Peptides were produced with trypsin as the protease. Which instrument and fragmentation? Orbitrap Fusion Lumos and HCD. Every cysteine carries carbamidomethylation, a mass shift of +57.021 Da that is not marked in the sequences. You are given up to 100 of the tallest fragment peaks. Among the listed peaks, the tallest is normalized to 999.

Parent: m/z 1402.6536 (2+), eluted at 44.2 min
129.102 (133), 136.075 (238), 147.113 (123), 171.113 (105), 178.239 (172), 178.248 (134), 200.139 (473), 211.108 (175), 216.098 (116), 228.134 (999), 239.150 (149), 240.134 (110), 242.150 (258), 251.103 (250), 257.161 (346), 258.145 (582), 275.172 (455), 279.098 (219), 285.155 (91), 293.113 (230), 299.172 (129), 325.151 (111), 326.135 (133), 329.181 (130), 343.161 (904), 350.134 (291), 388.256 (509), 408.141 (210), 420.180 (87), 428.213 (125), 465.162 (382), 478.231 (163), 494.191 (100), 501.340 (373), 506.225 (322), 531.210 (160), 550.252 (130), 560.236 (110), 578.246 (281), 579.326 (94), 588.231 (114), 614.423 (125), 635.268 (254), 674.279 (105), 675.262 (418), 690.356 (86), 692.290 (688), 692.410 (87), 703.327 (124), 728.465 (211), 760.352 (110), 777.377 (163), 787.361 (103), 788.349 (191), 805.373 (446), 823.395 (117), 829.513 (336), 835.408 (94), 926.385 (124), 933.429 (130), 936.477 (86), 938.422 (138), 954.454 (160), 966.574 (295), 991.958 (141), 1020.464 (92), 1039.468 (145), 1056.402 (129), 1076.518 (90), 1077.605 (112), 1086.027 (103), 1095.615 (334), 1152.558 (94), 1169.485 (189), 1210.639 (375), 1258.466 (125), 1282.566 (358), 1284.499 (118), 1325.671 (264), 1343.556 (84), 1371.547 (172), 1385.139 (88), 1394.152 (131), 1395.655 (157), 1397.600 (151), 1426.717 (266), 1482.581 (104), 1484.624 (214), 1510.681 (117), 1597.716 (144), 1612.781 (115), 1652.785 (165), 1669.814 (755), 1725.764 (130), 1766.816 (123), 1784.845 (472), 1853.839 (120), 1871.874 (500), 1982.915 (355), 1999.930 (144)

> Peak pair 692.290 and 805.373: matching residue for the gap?
With a residue mass of 113.084, leucine or isoleucine (L/I) matches the gap of 113.083.

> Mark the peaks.
147.113 is y1, 275.172 is y2, 388.256 is y3, 501.340 is y4, 614.423 is y5, 728.465 is y6, 829.513 is y7, 966.574 is y8, 1095.615 is y9, 1210.639 is y10, 1325.671 is y11, 1426.717 is y12, 1669.814 is y14, 835.408 is y14++, 1784.845 is y15, 1871.874 is y16, 1999.930 is y17, 228.134 is b2, 343.161 is b3, 506.225 is b4, 635.268 is b5, 692.290 is b6, 805.373 is b7, 933.429 is b8, 1020.464 is b9, 129.102 is y1-H2O, 257.161 is y2-H2O, 258.145 is y2-NH3, 1077.605 is y9-H2O, 1652.785 is y14-NH3, 1982.915 is y17-NH3, 991.958 is y17-NH3++, 1076.518 is y19-H2O++, 211.108 is b2-NH3, 325.151 is b3-H2O, 326.135 is b3-NH3, 674.279 is b6-H2O, 675.262 is b6-NH3, 787.361 is b7-H2O, 788.349 is b7-NH3, 200.139 is a2, 478.231 is a4, 777.377 is a7, 1394.152 is precursor-NH3++, 171.113 is int GI, 216.098 is int QS, 242.150 is int IQ, 251.103 is int DY-CO, 279.098 is int DY, 293.113 is int YE, 299.172 is int GIQ, 329.181 is int IQS, 350.134 is int YEG, 408.141 is int DYE, 428.213 is int EGIQ, 465.162 is int DYEG, 136.075 is immonium Y

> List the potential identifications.
NLDYEGIQSN[+0.9840]GWTDDEHTNLLIQK (confidence 99%)

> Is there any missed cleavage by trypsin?
Missed sites: 0.

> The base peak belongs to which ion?
Ion: b2. m/z: 228.134. Corresponds to the first 2 residues (NL), charge 1+.

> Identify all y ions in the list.
y1, y2, y3, y4, y5, y6, y7, y8, y9, y10, y11, y12, y14, y15, y16 and y17.

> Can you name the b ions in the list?
b2, b3, b4, b5, b6, b7, b8 and b9.